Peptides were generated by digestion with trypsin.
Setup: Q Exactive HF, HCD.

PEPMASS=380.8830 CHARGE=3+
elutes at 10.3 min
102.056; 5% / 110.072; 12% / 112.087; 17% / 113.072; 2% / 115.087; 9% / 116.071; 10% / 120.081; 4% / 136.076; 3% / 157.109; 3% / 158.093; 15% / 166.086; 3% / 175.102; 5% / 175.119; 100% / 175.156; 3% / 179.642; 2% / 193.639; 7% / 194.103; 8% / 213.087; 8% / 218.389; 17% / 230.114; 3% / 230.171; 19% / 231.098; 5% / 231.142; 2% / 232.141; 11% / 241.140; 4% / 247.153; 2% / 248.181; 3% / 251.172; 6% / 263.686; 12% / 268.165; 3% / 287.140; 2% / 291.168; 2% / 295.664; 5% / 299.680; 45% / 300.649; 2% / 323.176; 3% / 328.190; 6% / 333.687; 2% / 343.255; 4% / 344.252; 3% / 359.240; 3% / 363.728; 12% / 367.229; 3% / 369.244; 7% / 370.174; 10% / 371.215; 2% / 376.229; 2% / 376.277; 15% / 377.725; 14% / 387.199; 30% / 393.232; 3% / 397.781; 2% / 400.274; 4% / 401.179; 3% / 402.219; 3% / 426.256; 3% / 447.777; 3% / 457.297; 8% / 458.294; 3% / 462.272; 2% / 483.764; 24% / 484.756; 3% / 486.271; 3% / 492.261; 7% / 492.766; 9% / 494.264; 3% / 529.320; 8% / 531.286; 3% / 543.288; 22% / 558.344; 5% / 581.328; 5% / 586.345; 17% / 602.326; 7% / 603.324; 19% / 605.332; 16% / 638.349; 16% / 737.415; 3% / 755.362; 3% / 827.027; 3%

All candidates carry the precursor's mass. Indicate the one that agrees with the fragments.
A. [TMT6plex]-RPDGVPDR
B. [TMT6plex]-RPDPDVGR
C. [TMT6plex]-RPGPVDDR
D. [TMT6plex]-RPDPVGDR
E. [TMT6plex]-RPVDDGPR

Answer: A
Count the b and y ions that match: 11 for A, 7 for B, 5 for C, 7 for D and 4 for E.

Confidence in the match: 99%
Marked peaks: 112.087 R-NH3 immonium, 157.109 y(1)-H2O, 158.093 y(1)-NH3, 175.119 y(1), 193.639 b(1)^2, 194.103 y(3)^2, 213.087 int. PD, 230.171 cleaved tag, 291.168 b(3)-NH3^2, 299.680 b(3)^2, 328.190 b(4)^2, 370.174 y(3)-NH3, 377.725 b(5)^2, 387.199 y(3), 483.764 b(7)^2, 486.271 y(4), 543.288 y(5), 581.328 b(3)-NH3, 638.349 b(4)-NH3, 737.415 b(5)-NH3, 755.362 y(7)